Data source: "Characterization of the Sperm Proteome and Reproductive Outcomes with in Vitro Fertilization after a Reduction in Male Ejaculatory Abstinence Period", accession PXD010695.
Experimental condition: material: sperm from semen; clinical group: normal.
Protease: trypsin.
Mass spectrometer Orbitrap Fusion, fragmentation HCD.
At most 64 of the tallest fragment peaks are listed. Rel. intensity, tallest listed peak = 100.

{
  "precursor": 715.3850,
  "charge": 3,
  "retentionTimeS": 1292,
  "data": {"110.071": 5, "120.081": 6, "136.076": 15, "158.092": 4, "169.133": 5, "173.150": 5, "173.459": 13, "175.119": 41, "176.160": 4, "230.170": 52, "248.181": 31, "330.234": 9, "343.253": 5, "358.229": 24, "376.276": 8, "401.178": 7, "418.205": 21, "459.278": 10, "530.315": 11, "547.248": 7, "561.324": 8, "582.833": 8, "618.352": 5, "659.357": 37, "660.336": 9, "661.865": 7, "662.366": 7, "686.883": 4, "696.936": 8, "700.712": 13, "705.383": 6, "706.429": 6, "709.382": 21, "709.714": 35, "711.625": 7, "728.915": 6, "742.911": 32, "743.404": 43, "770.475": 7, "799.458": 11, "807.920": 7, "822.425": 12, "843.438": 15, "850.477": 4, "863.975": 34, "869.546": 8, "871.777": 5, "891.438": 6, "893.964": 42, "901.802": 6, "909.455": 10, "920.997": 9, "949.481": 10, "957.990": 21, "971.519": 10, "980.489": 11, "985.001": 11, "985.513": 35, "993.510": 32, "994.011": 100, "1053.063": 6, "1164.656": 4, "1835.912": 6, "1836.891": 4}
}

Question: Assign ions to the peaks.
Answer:
y1: 175.119
y3: 418.205
y4: 547.248
y5: 660.336
y7: 1164.656
y7²⁺: 582.833
y8²⁺: 618.352
y9²⁺: 661.865
y10²⁺: 743.404
y11²⁺: 807.920
y12²⁺: 843.438
y13²⁺: 893.964
b1: 358.229
b2: 459.278
b3: 530.315
b4: 659.357
b5: 822.425
b6: 909.455
b7: 980.489
b9²⁺: 742.911
b10²⁺: 799.458
b11²⁺: 863.975
b12²⁺: 920.997
b13²⁺: 985.513
y1-NH3: 158.092
y3-NH3: 401.178
b6-H2O: 891.438
a1: 330.234
parent-H2O³⁺: 709.382
parent-NH3³⁺: 709.714
imm(F): 120.081
imm(Y): 136.076
intact tag: 230.170
y9²⁺+i: 662.366

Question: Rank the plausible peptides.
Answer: (tmt)-QTAEYSAFK(tmt)LENER
Match confidence: firm, 99%
Other contenders: none close

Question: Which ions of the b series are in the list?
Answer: b1, b2, b3, b4, b5, b6, b7, b9, b10, b11, b12 and b13.

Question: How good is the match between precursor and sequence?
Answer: The error is +0.8 ppm, given a calculated m/z of 715.3845.

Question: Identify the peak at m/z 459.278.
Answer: m/z 459.278 = b2; the first 2 residues (QT), charge 1+.

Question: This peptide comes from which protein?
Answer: Outer dense fiber protein 2 (ODF2, Q5BJF6), residues 497 to 510.